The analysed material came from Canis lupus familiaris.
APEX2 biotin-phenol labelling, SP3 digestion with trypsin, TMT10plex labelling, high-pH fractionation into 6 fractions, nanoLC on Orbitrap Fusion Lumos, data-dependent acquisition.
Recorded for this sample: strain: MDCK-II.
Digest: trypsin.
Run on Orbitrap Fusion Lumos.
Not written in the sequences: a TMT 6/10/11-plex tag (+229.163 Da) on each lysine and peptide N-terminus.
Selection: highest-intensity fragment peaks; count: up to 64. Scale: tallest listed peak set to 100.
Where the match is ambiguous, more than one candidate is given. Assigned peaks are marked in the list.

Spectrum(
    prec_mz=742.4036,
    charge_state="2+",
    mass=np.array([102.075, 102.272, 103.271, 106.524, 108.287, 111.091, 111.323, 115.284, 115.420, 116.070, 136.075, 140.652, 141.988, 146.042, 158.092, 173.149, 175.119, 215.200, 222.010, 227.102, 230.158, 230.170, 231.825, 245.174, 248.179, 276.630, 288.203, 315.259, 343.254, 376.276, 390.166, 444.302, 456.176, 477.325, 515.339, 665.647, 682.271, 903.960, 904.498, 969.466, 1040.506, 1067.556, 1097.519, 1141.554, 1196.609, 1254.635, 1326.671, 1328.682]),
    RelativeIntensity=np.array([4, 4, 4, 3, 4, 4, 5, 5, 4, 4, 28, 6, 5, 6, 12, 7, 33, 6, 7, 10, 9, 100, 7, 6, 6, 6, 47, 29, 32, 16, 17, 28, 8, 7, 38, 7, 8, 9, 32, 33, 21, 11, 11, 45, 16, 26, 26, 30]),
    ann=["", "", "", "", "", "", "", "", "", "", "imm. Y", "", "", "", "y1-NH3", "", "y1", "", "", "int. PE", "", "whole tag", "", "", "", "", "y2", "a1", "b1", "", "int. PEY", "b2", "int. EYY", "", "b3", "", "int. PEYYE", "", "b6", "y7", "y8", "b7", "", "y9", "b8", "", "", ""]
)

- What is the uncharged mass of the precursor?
  The expression (m/z − 1.00728) × 2 evaluates to 1482.793 Da.

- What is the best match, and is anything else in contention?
  LTAPEYYELR
Confidence in the match: 99%
Not ruled out: n/a

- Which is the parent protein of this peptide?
  DALR anticodon binding domain containing 3 (DALRD3, A0A8C0NN62), residues 326 to 335 (other genes whose proteins hold it: 1).

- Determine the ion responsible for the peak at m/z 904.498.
  m/z 904.498 is labelled b6, which refers to the first 6 residues (LTAPEY), charge 1+.

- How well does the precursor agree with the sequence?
  Theory gives m/z 742.4033; the error is then +0.3 ppm.

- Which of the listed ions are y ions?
  y1, y2, y7, y8 and y9.